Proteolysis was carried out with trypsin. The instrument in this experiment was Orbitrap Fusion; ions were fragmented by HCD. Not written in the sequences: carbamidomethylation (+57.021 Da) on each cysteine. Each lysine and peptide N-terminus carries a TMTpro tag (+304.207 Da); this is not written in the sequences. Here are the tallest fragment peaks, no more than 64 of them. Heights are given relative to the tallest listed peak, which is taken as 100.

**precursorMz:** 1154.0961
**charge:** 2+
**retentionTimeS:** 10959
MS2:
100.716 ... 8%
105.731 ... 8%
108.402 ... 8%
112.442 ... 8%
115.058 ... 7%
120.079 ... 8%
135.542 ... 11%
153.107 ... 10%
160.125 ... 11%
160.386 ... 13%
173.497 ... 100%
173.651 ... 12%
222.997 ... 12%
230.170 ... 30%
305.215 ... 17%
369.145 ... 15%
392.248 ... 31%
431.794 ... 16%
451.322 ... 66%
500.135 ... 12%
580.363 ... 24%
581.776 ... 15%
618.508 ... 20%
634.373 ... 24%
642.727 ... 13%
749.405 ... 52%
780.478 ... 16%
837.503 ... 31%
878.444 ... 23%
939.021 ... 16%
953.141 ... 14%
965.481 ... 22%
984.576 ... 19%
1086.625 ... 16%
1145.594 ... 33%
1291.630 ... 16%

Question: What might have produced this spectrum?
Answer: SLEDESQETFGSLEK (confidence 0.99)

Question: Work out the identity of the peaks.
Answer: 120.08: Imm-F | 305.22: tag ion | 392.25: b(1)+ | 451.32: y(1)+ | 580.36: y(2)+ | 634.37: b(3)+ | 749.41: b(4)+ | 780.48: y(4)+ | 837.50: y(5)+ | 878.44: b(5)+ | 965.48: b(6)+ | 984.58: y(6)+ | 1145.59: prec-NH3++

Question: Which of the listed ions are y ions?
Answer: y1, y2, y4, y5 and y6.

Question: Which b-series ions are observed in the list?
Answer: b1, b3, b4, b5 and b6.

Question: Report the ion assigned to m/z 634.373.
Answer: You are looking at b(3)+ at m/z 634.373, which corresponds to the first 3 residues (SLE), charge 1+.

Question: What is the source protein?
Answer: Nestin (Nes, Q6P5H2), residues 1010 to 1024.